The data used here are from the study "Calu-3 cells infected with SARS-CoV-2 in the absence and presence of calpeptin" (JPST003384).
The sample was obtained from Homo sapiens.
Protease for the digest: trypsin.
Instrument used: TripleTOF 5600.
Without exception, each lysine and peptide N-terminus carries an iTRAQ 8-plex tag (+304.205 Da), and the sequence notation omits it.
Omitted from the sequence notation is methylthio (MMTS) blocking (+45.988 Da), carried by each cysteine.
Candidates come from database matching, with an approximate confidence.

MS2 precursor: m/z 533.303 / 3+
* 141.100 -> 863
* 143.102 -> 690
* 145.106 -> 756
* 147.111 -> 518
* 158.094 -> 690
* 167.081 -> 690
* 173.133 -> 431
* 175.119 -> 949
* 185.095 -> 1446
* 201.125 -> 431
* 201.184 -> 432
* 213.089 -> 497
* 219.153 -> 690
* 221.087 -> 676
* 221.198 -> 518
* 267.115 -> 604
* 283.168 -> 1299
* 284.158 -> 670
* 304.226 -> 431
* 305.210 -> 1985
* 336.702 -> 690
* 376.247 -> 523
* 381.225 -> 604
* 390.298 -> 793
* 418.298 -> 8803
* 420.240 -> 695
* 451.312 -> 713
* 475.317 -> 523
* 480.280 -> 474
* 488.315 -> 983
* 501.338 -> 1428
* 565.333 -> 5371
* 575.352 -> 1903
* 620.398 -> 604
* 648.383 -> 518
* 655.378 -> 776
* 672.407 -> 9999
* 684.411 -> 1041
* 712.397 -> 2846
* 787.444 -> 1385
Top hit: IM[Oxidation]FVDPSLTVR [0.99]
Chemical formula: C65[13C]7H120N17[15N]O20S
Monoisotopic mass: 1596.8852 Da
Precursor neutral mass: 1596.887 Da
Residues the ladder does not order: L8-V10
Annotated peaks: y1 at 175.12, y4 at 488.32, y5 at 575.35, y6 at 672.41, y6²⁺ at 336.70, y7 at 787.44, b1 at 418.30, b2 at 565.33, b3 at 712.40, y1-NH3 at 158.09, y6-NH3 at 655.38, b2-CH4SO at 501.34, a1 at 390.30, a3 at 684.41, internal SL at 201.13, internal DP at 213.09, cleaved tag at 305.21